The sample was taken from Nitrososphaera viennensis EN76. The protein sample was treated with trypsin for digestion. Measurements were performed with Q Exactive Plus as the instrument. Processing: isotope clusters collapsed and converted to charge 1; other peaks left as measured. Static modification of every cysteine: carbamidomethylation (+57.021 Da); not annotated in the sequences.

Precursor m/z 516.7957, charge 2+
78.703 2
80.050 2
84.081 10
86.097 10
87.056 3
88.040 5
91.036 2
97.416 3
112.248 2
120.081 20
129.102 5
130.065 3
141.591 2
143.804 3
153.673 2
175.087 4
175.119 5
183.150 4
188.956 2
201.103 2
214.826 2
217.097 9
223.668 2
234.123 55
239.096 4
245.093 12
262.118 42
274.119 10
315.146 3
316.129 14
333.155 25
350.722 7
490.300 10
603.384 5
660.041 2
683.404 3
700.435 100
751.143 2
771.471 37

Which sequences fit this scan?
NFAPLTLTR, probability 99%

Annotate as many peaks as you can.
y1	175.12
y4	490.30
y5	603.38
y6	700.44
y6^2	350.72
y7	771.47
b2	262.12
b3	333.16
y6-NH3	683.40
b2-NH3	245.09
b3-H2O	315.15
b3-NH3	316.13
a1	87.06
a2	234.12
Imm-L/I	86.10
Imm-F	120.08

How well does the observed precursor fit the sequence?
Theory gives m/z 516.7955; the error is then +0.5 ppm.

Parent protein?
Putative glucosamine-1-phosphate N-acetyltransferase (NVIE_006810, A0A060HMT9), residues 14 to 22.